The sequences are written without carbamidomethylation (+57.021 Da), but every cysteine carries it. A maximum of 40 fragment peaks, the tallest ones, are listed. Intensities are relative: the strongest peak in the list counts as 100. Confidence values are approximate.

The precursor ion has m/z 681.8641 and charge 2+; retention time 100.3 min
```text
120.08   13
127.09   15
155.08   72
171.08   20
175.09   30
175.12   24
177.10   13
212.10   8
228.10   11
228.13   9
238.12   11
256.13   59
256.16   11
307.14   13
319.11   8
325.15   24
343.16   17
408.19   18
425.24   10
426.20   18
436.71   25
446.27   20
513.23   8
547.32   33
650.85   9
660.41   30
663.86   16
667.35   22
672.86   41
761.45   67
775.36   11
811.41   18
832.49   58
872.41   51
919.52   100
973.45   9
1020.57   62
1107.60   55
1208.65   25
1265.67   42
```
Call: PGTSTSATLTGLTR
Match probability: 99%
Modified residues: none
Chemical formula: C56H99N17O22
Theoretical neutral mass: 1361.7151 Da
Precursor mass error: -1.0 ppm
Matched intensity: 71%
Bonds covered: 11 of 13
Protein: Fibronectin (FN1, P02751)
Taxon: Homo sapiens
Residues whose order the peaks leave open: G11-T13
Labelled peaks:
ion	m/z
a2	127.09
b2	155.08
y1	175.12
a3	228.13
b3-H2O	238.12
b3	256.13
b4-H2O	325.15
b4	343.16
b5-H2O	426.20
y4	446.27
b6-H2O	513.23
y5	547.32
y6	660.41
precursor-H2O²⁺	672.86
y7	761.45
y8	832.49
y9	919.52
y10	1020.57
y11	1107.60
y12	1208.65
y13	1265.67

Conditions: The sample analysed here came from Homo sapiens. Sample conditions: material: high-grade serous ovarian tumour tissue; clinical group: high-grade serous ovarian cancer. Fragmentation used: HCD.